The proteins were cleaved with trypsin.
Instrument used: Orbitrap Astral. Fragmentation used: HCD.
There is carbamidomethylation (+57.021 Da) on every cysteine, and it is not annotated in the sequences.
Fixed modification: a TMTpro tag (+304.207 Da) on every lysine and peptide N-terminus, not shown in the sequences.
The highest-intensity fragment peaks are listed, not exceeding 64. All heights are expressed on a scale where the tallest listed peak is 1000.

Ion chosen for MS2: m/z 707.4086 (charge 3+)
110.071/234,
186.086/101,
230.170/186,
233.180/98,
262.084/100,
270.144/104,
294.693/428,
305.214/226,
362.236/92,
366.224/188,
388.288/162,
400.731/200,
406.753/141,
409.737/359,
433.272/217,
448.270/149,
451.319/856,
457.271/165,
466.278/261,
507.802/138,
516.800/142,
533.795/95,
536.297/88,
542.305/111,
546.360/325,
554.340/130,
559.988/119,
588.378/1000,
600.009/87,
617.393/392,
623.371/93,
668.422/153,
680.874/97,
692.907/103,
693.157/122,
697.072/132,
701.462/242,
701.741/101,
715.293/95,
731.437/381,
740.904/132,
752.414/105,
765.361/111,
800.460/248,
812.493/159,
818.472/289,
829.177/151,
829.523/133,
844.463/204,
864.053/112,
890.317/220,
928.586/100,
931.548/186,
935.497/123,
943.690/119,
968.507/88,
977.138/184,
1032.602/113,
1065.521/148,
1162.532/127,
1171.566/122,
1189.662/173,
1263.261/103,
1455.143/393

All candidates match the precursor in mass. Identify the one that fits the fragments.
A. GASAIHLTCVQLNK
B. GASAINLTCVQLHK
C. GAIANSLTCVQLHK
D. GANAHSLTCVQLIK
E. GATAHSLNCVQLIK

C
Totals of matched b and y ions: 4 for A, 13 for B, 16 for C, 4 for D and 4 for E.

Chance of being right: 0.99
Peaks accounted for: 110.071: immonium H, 186.086: internal AN, 262.084: internal TC, 294.693: y2^2+, 305.214: whole tag, 362.236: b1, 406.753: y4-NH3^2+, 433.272: b2, 451.319: y1, 536.297: y6-NH3^2+, 546.360: b3, 588.378: y2, 617.393: b4, 701.462: y3, 701.741: p-NH3^3+, 731.437: b5, 752.414: y10^2+, 800.460: b6-H2O, 812.493: y4-NH3, 818.472: b6, 829.523: y4, 928.586: y5, 931.548: b7, 1032.602: b8, 1189.662: y7